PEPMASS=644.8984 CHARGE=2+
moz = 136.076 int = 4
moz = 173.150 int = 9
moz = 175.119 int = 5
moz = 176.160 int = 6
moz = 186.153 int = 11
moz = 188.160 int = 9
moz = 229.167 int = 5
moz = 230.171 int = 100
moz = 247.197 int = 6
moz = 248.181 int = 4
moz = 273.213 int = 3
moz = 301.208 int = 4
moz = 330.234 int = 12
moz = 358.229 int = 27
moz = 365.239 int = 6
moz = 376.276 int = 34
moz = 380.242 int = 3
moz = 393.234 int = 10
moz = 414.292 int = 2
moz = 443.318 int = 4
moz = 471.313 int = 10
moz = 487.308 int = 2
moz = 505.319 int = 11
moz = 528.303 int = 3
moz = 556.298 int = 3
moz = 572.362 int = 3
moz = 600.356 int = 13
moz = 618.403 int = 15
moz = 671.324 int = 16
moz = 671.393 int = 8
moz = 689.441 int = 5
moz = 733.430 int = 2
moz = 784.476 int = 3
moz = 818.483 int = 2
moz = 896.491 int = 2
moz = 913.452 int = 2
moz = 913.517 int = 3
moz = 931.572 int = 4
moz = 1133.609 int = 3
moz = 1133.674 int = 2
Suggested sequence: (tmt)-QLEALEK(tmt) [near certain]
PTMs: a TMT 6/10/11-plex tag on the N-terminus and a TMT 6/10/11-plex tag on K7
Molecular formula: C52[13C]8H103N11[15N]2O17
Precursor error: +1.4 ppm
Cleavages seen: 6 of 6
Order not shown by the fragments: none
What each peak is:
376.276	y1 +K(tmt)
505.319	y2 +E
618.403	y3 +L
689.441	y4 +A
818.483	y5 +E
931.572	y6 +L
358.229	b1 +(tmt)-Q
471.313	b2 +L
600.356	b3 +E
671.393	b4 +A
784.476	b5 +L
913.517	b6 +E
487.308	y2-H2O
896.491	b6-NH3
330.234	a1
443.318	a2
572.362	a3
230.171	intact tag

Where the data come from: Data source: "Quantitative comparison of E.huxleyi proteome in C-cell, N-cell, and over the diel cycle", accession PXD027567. Material from Emiliania huxleyi was analysed. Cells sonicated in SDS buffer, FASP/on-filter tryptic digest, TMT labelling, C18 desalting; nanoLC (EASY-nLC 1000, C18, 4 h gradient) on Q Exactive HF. Protease used: trypsin. Fragment spectra were generated by HCD and measured on Q Exactive HF.